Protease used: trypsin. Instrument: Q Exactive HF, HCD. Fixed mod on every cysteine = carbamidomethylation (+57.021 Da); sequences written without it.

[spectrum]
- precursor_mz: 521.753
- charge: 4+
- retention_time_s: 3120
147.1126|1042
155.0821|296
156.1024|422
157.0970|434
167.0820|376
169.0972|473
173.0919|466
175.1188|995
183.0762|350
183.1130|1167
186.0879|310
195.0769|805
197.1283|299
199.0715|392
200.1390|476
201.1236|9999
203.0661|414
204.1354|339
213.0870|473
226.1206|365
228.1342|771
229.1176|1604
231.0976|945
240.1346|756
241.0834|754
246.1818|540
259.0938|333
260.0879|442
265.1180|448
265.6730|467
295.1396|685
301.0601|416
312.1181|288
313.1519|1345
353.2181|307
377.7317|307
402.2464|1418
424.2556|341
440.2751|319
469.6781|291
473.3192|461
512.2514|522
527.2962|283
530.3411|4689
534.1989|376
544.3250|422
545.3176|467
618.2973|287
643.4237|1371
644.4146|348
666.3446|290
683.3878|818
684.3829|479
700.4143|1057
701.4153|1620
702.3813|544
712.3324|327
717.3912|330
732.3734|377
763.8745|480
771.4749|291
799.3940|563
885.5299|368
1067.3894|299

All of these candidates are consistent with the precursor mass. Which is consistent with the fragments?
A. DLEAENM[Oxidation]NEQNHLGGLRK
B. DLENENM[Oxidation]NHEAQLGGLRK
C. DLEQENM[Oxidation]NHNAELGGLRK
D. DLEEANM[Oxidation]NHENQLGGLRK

D - DLEEANM[Oxidation]NHENQLGGLRK. Ion matches (b and y): 7 for A, 7 for B, 6 for C and 10 for D.

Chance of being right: 99%
Fragment annotation:
201.1236,a2
530.3411,y5
229.1176,b2
643.4237,y6
147.1126,y1
231.0976,int. EE-CO
228.1342,int. LGG
241.0834,int. EE-H2O
799.3940,y14^2+
763.8745,y13^2+
200.1390,y3-NH3^2+
265.6730,y5^2+
473.3192,y4
885.5299,y8
259.0938,int. EE
186.0879,int. AN
377.7317,y7-NH3^2+
771.4749,y7